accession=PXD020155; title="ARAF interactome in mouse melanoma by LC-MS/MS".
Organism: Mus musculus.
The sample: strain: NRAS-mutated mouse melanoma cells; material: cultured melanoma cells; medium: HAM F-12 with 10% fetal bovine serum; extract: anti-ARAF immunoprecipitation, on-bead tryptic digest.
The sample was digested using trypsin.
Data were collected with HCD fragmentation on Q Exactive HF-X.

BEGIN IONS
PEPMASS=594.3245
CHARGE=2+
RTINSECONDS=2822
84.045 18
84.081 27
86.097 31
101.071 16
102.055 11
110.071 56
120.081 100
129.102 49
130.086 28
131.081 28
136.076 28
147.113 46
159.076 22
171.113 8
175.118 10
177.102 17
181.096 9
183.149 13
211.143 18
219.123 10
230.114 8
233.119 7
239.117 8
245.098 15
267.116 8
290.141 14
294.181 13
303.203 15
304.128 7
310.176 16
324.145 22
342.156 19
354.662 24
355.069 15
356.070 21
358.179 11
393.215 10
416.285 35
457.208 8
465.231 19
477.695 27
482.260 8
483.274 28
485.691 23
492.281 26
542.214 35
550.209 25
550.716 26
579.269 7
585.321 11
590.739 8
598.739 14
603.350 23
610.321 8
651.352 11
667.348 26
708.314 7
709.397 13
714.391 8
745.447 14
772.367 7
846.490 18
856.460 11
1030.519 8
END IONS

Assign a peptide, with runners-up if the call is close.
GFHTTIDIGVK
Confidence: very high, 99%

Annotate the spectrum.
84.081 immonium K-NH3; 86.097 immonium L/I; 110.071 immonium H; 120.081 immonium F; 129.102 y1-H2O; 130.086 y1-NH3; 147.113 y1; 177.102 a2; 303.203 y3; 324.145 b3-H2O; 342.156 b3; 416.285 y4; 483.274 y9-H2O(2+); 492.281 y9(2+); 585.321 precursor-H2O(2+); 745.447 y7; 772.367 b7; 846.490 y8
Apparently also in the isolation window: SASSFVQTSFK (2+), giving 159.076 b2; 294.181 y2; 482.260 y4; 610.321 y5; 856.460 y7; 1030.519 y9